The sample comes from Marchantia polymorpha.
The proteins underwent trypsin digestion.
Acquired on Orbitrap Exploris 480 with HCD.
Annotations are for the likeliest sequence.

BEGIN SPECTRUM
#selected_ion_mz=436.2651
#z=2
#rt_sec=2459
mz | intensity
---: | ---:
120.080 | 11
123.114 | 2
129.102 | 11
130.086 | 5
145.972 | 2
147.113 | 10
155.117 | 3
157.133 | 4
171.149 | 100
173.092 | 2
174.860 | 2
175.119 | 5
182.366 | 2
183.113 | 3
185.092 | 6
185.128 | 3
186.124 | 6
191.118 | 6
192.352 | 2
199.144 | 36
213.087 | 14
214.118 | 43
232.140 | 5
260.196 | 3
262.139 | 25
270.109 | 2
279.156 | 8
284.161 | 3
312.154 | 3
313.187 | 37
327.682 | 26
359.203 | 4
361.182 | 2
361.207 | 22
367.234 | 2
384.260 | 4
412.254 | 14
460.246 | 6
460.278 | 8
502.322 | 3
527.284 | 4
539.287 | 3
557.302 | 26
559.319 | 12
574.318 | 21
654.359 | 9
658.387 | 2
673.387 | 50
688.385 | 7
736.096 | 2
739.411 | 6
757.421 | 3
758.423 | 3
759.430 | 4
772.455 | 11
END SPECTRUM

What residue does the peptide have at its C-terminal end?
K = lysine.

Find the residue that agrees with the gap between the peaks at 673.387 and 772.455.
With a residue mass of 99.068, valine (V) matches the gap of 99.068.

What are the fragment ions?
y1	147.113
y2	262.139
y3	361.207
y4	460.278
y5	574.318
y6	673.387
y7	772.455
b2	199.144
b4	412.254
y1-H2O	129.102
y1-NH3	130.086
a2	171.149
a4	384.260
VN-CO internal	186.124
VN internal	214.118
VVN internal	313.187

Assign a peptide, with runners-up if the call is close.
VVVNVVDK (99%)

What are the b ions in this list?
b2 and b4.

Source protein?
Protein kinase domain-containing protein (AXG93_4666s1190, A0A176W253), residues 133 to 140 (shared; other genes: 1).

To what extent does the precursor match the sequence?
The computed m/z is 436.2660; the error is therefore -2.1 ppm.

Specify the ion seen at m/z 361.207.
m/z 361.207 is identified as y3, representing the last 3 residues (VDK), charge 1+.